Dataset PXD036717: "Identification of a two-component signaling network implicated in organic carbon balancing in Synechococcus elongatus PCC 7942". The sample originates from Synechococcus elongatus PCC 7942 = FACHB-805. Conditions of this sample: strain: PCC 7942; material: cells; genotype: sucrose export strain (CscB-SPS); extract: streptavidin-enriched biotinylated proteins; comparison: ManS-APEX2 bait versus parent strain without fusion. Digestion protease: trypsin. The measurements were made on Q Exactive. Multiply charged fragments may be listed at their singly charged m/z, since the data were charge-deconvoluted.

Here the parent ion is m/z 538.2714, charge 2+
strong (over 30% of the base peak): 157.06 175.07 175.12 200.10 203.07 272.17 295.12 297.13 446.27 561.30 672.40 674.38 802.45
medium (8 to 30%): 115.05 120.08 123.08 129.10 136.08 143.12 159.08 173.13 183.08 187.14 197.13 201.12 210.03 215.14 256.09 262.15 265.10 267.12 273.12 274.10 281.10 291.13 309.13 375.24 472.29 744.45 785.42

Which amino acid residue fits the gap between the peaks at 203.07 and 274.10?
The gap is 71.03, which matches alanine (A), residue mass 71.04.

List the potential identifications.
SDAQLDALSR, confident, 99%

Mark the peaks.
  173.13 int LS-CO
  175.07 a2
  175.12 y1
  200.10 int AQ
  201.12 int LS
  203.07 b2
  256.09 b3-H2O
  262.15 y2
  274.10 b3
  375.24 y3
  446.27 y4
  561.30 y5
  674.38 y6
  785.42 y7-NH3
  802.45 y7

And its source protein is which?
C-phycocyanin beta subunit (cpcB1, P06539), residues 21 to 30; it is shared, with other genes numbering 1.

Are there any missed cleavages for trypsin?
No site was missed.